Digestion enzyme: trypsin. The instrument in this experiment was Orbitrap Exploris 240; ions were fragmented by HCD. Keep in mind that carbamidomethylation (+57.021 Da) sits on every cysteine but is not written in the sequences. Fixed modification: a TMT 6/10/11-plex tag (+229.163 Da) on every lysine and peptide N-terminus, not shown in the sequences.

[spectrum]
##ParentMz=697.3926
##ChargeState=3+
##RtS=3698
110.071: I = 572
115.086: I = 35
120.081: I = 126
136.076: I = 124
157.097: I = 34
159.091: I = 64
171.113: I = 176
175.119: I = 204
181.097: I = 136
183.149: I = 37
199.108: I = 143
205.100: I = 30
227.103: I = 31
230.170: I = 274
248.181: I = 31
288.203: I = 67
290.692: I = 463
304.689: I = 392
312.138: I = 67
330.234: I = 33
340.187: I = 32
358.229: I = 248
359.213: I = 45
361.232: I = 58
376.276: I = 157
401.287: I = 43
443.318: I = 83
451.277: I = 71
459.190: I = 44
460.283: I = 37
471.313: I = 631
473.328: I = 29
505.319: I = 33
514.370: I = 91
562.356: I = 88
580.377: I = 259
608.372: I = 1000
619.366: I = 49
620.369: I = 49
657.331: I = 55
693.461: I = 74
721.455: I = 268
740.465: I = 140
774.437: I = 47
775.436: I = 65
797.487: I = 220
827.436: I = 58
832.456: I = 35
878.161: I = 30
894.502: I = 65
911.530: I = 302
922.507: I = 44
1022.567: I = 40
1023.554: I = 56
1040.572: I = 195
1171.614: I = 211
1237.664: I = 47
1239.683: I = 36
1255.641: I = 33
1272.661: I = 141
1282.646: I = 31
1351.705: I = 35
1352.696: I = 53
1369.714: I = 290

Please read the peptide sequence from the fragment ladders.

A neutral mass of 2089.156 Da follows from the precursor at m/z 697.3926 with charge 3+.

y ladder, read from the C-terminal end, beginning with water plus a proton (19.018):
y1 175.119: +156.101 = R
y2 288.203: +113.084 = L/I
y3 401.287: +113.084 = L/I
y4 514.370: +113.083 = L/I
y6 740.465: +226.095 = possibly E + P
y7 797.487: +57.022 = G
y8 911.530: +114.043 = N
y9 1040.572: +129.042 = E
y10 1171.614: +131.042 = M
y11 1272.661: +101.047 = T
y12 1369.714: +97.053 = P
Last y -> MH+ (whole peptide): 720.45 = an unresolved gap

b ions read from the N-terminal end; the starting point is a proton (1.007):
b1 358.229: +357.222 = Q with the terminal +229.16
b2 471.313: +113.084 = L/I
b3 608.372: +137.059 = H
b4 721.455: +113.083 = L/I

From these steps alone: QLHLPTMENG(226.095 Da)LLLR. Read L as L or I.

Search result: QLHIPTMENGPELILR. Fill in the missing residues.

PE weighs 226.095, for the gap of 226.095.
The whole peptide comes to 2089.156 Da, against 2089.156 measured.

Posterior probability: 0.99
Identified fragments:
- 175.119: y1
- 288.203: y2
- 401.287: y3
- 514.370: y4
- 740.465: y6
- 797.487: y7
- 911.530: y8
- 1040.572: y9
- 1171.614: y10
- 1272.661: y11
- 1369.714: y12
- 358.229: b1
- 471.313: b2
- 608.372: b3
- 304.689: b3^2
- 721.455: b4
- 361.232: b4^2
- 460.283: b6^2
- 894.502: y8-NH3
- 1022.567: y9-H2O
- 1023.554: y9-NH3
- 1255.641: y11-NH3
- 1351.705: y12-H2O
- 1352.696: y12-NH3
- 451.277: b6-H2O^2
- 330.234: a1
- 443.318: a2
- 580.377: a3
- 693.461: a4
- 171.113: int PT-CO
- 181.097: int PT-H2O
- 199.108: int PT
- 227.103: int PE
- 340.187: int PEL
- 459.190: int PTME
- 110.071: imm H
- 230.170: whole tag